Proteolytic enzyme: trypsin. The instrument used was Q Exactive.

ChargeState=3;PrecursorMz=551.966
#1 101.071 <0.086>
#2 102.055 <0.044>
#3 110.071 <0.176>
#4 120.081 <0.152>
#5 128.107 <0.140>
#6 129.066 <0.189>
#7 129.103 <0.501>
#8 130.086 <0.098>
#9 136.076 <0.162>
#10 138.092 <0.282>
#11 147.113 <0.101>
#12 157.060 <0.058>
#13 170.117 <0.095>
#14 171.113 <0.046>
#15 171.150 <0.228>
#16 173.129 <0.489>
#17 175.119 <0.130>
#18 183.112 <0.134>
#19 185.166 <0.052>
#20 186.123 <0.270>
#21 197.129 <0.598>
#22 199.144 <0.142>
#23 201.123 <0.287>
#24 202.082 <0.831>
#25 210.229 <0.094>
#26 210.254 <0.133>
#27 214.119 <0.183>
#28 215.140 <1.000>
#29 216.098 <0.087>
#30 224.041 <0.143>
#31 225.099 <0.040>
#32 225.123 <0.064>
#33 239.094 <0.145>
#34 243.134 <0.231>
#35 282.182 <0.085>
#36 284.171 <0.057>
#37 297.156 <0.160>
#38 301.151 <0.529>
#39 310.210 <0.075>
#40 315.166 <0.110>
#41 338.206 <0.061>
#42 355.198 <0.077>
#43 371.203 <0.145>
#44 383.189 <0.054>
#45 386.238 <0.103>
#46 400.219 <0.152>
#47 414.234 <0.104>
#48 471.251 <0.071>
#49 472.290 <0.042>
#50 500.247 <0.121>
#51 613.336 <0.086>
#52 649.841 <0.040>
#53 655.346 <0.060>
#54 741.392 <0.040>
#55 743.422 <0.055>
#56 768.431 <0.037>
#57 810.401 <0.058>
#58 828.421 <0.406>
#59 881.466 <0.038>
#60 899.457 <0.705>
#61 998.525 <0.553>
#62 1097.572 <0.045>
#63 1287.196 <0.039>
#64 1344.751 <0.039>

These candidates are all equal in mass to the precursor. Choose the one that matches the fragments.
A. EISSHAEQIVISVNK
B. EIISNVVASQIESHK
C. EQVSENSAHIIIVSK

Option B, EIISNVVASQIESHK. For the b and y ions, the match counts are 2 for A, 11 for B and 1 for C.

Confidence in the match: very high
Interpreted peaks:
mz,ion
101.07,Imm-Q
102.06,a1
110.07,Imm-H
129.10,y1-H2O
130.09,y1-NH3
147.11,y1
215.14,a2
225.12,b2-H2O
243.13,b2
284.17,y2
297.16,internal-ISN-H2O
301.15,internal-SNV
315.17,internal-ISN
338.21,b3-H2O
371.20,y3
400.22,internal-SNVV
414.23,internal-ISNV
500.25,y4
613.34,y5
649.84,y12^2+
741.39,y6
810.40,y7-H2O
828.42,y7
899.46,y8
998.53,y9